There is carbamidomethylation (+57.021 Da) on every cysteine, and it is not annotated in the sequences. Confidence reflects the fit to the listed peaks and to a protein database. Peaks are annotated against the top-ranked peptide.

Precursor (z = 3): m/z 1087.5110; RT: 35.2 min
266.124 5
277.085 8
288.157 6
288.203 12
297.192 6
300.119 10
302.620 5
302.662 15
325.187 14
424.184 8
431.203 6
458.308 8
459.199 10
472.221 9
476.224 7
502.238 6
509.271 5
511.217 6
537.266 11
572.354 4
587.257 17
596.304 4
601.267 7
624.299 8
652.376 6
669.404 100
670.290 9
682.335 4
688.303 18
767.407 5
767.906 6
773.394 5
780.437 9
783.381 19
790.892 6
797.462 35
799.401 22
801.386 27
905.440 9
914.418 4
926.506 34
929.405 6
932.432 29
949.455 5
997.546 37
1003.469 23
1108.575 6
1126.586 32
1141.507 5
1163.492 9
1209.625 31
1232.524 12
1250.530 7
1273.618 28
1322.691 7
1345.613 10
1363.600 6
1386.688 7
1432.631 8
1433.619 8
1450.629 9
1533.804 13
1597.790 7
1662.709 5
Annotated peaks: {"288.203": "y2 +IR", "458.308": "y4 +GL", "572.354": "y5 +N", "669.404": "y6 +P", "797.462": "y7 +Q", "926.506": "y8 +E", "997.546": "y9 +A", "1126.586": "y10 +E", "1273.618": "y11 +M[Oxidation]", "1386.688": "y12 +I", "1597.790": "y14 +PN", "799.401": "y14++", "905.440": "y16++ +PD", "459.199": "b4", "587.257": "b5 +Q", "688.303": "b6 +T", "801.386": "b7 +L", "932.432": "b8 +M", "1003.469": "b9 +A", "502.238": "b9++", "1163.492": "b10 +C", "1250.530": "b11 +S", "1363.600": "b12 +I", "1450.629": "b13 +S", "1662.709": "b15 +PD", "652.376": "y6-NH3", "780.437": "y7-NH3", "1108.575": "y10-H2O", "1209.625": "y11-CH4SO", "1533.804": "y14-CH4SO", "767.407": "y14-CH4SO++", "790.892": "y14-NH3++", "670.290": "b6-H2O", "783.381": "b7-H2O", "914.418": "b8-H2O", "1232.524": "b11-H2O", "1345.613": "b12-H2O", "1432.631": "b13-H2O", "1433.619": "b13-NH3", "431.203": "a4", "773.394": "a7", "266.124": "internal HQ", "277.085": "internal M[Oxidation]E", "288.157": "internal SIS", "300.119": "internal SPD", "325.187": "internal PNI", "424.184": "internal PDPN", "472.221": "internal PNIM[Oxidation]", "537.266": "internal PDPNI", "601.267": "internal PNIM[Oxidation]E", "767.906": "y14-CH4SO++ iso1"}
Candidate sequences: {"SYAHQTLMACSISPDPNIM[Oxidation]EAEQPNGLIR isolated at M+1": 0.99}
Modifications: oxidation on M19
Matched intensity: 90%
Source protein: Calpain A (EmuJ_000911200, A0A068Y9K5)
Position in protein: 298-326
Species: Echinococcus multilocularis
Precursor neutral mass: 3259.511 Da (M+1 peak)
Stretches of unproven order: S1-H4, P14-D15, P16-N17, G26-L27, I28-R29

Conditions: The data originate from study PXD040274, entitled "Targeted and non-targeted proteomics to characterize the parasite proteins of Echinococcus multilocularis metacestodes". Taxon: Echinococcus multilocularis. Conditions of this sample: material: metacestode vesicle tissue; method: nanoLC C18, Q Exactive, data-dependent label-free. Protease used: trypsin. Which fragmentation method? HCD.